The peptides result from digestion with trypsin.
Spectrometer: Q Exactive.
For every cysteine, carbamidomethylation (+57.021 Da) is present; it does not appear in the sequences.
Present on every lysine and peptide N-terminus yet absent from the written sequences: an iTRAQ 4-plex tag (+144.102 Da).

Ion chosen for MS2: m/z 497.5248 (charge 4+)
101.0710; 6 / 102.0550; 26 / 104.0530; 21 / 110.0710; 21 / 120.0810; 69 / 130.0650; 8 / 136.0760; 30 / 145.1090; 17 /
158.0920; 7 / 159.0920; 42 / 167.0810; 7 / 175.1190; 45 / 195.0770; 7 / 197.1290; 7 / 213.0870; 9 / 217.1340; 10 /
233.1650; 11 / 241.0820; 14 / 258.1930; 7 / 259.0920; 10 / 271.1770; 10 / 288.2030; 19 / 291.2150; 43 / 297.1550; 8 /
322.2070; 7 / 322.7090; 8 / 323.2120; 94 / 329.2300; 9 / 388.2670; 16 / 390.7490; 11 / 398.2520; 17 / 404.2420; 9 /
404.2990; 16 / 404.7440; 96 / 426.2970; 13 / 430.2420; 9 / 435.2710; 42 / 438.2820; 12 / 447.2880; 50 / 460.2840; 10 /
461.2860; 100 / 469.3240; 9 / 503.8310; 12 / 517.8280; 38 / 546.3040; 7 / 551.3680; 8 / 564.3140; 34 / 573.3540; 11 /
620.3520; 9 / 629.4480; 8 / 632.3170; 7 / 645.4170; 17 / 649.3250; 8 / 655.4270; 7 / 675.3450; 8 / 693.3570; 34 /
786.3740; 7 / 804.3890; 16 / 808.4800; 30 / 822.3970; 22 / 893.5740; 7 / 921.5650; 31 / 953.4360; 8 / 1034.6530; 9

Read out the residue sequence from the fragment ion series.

Precursor m/z 497.5248 at 4+ works out to 1986.070 Da neutral mass.

y ladder (C-terminus first), start = water + proton (19.018):
y1 175.1190: +156.1012 = R
y2 288.2030: +113.0840 = L/I
y3 435.2710: +147.0680 = F
y4 564.3140: +129.0430 = E
y5 693.3570: +129.0430 = E
y6 822.3970: +129.0400 = E
y7 953.4360: +131.0390 = M
Going from the last y ion to the whole peptide (MH+): 1033.64 = a gap of unknown composition

b ladder (N-terminus first), start = proton (1.007):
b1 258.1930: +257.1857 = L/I with the terminal +144.10
b3 645.4170: +387.2240 = a gap consistent with D + K(+144.10)
b4 808.4800: +163.0630 = Y
b5 921.5650: +113.0850 = L/I
b6 1034.6530: +113.0880 = L/I

Partial sequence: L(387.2240 Da)YLLMEEEFLR. Read L as L or I.

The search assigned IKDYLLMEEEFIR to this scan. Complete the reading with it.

K[iTRAQ4plex]D weighs 387.224, for the gap of 387.2240.
The peptide's calculated mass is 1986.074 Da.

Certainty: near certain
Labelled peaks: 461.2860 -> b5²⁺; 404.7440 -> b4²⁺; 323.2120 -> b3²⁺; 120.0810 -> immonium F; 175.1190 -> y1; 435.2710 -> y3; 517.8280 -> b6²⁺; 564.3140 -> y4; 693.3570 -> y5; 921.5650 -> b5; 808.4800 -> b4; 136.0760 -> immonium Y; 102.0550 -> immonium E; 822.3970 -> y6; 104.0530 -> immonium M; 288.2030 -> y2; 145.1090 -> cleaved tag; 645.4170 -> b3; 804.3890 -> y6-H2O; 241.0820 -> internal-EE-H2O; 271.1770 -> y2-NH3; 259.0920 -> internal-EE; 1034.6530 -> b6; 953.4360 -> y7; 675.3450 -> y5-H2O; 158.0920 -> y1-NH3; 546.3040 -> y4-H2O; 258.1930 -> b1; 893.5740 -> a5